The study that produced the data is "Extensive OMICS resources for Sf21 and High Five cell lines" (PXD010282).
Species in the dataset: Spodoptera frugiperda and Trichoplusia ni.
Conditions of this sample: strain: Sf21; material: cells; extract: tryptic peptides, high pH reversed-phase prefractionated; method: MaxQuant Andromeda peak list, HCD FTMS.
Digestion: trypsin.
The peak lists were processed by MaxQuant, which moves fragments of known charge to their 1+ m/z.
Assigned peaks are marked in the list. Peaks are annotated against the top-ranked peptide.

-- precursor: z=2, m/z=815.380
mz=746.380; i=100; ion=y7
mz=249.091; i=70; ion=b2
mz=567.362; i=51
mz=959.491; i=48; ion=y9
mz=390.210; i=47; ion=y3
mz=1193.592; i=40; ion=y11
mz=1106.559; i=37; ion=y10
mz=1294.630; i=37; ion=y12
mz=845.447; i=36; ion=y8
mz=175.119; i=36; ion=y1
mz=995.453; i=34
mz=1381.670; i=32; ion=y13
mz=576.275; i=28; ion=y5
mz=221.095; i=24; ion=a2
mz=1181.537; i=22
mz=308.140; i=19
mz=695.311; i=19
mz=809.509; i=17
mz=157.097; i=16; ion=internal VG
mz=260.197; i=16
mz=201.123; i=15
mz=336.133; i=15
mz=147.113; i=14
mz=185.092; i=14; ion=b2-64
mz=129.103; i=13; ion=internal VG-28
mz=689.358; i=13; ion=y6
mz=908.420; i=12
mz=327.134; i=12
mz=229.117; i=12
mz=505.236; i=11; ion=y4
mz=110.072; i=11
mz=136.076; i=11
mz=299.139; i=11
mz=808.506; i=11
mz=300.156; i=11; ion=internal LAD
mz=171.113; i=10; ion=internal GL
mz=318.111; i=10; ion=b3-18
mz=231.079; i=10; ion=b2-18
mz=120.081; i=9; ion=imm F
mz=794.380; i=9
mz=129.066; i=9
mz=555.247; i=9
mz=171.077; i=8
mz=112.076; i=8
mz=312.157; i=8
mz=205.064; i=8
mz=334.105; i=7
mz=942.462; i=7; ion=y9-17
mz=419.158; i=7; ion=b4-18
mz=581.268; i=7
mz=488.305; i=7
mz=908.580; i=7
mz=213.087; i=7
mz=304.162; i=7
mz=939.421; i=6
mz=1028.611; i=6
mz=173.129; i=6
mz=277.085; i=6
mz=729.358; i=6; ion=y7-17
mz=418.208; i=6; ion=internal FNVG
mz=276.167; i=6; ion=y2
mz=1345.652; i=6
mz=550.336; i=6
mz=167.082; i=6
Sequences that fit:
1) M[Oxidation]TSTSFNVGLADNTR [99%]
Elemental formula: C66H108N20O26S
Explained intensity: 61%
Neutral mass: 1628.745 Da
Residues whose order the peaks leave open: M1-T2